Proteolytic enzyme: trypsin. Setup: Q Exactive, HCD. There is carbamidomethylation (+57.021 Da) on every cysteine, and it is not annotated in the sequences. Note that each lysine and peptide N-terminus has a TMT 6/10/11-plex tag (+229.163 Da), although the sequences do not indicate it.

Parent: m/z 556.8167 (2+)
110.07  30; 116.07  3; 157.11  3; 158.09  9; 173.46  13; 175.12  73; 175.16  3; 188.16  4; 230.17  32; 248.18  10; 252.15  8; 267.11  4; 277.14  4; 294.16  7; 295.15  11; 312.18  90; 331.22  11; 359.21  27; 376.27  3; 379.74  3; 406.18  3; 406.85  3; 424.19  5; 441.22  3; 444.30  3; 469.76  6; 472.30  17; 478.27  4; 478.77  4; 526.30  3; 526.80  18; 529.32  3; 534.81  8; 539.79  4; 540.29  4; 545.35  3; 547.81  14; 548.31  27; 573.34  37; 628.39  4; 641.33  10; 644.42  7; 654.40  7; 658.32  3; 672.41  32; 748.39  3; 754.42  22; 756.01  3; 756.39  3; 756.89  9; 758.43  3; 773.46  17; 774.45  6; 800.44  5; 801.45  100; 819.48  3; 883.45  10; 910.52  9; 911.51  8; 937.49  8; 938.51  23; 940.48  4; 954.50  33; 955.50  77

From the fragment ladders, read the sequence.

With m/z 556.8167 and charge 2+, the precursor has a neutral mass of 1111.619 Da.

Series: y; read from: C-terminus; start: water plus a proton (19.018):
y1 175.12: +156.10 = R
y2 312.18: +137.06 = H
y3 441.22: +129.04 = E
y4 540.29: +99.07 = V
y5 641.33: +101.04 = T
y6 754.42: +113.09 = L/I
From the final y ion to the whole peptide (MH+): 358.21 = E with the terminal +229.16

b series (read from the N-terminus; start 1.007, a proton):
b1 359.21: +358.20 = E with the terminal +229.16
b2 472.30: +113.09 = L/I
b3 573.34: +101.04 = T
b4 672.41: +99.07 = V
b5 801.45: +129.04 = E
b6 938.51: +137.06 = H
The last b ion falls 156.11 short of MH+ minus water, which corresponds to R

Assigned peptide ELTVEHR, theoretical mass 1111.619 Da. The steps do not tell L from I, so the letters chosen there are not shown by the ladders.

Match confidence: 0.99
Fragment matches:
imm. H 110.07
y1-H2O 157.11
y1-NH3 158.09
y1 175.12
tag ion 230.17
internal EH 267.11
y2-H2O 294.16
y2-NH3 295.15
y2 312.18
a1 331.22
b1 359.21
y3-NH3 424.19
y3 441.22
a2 444.30
b6^2+ 469.76
b2 472.30
y4 540.29
a3 545.35
parent-H2O^2+ 547.81
parent-NH3^2+ 548.31
b3 573.34
y5 641.33
a4 644.42
b4-H2O 654.40
b4 672.41
y6 754.42
a5 773.46
b5 801.45
a6 910.52
b6 938.51